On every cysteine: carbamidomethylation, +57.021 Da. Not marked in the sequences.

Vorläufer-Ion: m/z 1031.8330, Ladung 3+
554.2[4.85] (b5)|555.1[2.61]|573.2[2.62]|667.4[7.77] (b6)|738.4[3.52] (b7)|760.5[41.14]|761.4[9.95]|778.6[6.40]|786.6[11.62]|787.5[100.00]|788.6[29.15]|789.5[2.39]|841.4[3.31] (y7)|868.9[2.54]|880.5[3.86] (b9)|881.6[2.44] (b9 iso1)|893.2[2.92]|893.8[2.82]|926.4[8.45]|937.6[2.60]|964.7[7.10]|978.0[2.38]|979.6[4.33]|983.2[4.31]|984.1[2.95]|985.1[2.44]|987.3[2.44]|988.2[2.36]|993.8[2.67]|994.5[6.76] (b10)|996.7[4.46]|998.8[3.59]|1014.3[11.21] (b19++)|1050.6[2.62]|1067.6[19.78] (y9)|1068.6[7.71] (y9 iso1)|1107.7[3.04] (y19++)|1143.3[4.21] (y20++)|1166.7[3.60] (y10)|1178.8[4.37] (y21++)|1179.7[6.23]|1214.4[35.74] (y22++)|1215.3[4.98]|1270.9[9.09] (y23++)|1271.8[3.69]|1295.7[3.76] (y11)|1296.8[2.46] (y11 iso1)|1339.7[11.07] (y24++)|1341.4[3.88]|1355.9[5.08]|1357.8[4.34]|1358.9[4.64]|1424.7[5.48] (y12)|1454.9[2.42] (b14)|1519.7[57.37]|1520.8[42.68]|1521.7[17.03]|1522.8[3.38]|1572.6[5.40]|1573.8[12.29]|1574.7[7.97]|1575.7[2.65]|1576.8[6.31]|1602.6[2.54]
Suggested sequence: DVAMHIAAANPTYVSKEEVPEAEVEHEK
Probability: 0.99
Modified residues: none
Chemical formula: C134H209N35O47S
Theoretical neutral mass: 3092.4761 Da
Mass error: +0.4 ppm
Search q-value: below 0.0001
Protein: Elongation factor Ts (tsf, A0AAC9QXP3)
Position in protein: 94-121
Protein's organism: Eubacterium limosum
Neutral mass: 3092.477 Da
Residues the ladder does not order: D1-M4, P11-V14, S15-K16, P20-E21, A22-K28

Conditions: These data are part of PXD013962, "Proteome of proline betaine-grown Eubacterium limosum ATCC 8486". Sample from Eubacterium limosum. Conditions of this sample: strain: ATCC 8486; material: cells; medium: defined medium with 50 mM proline betaine; treatment: growth substrate proline betaine. Proteins were subjected to digestion with trypsin. Analysis was carried out on Orbitrap Fusion. The fragment scans are low resolution (about ±0.5 m/z).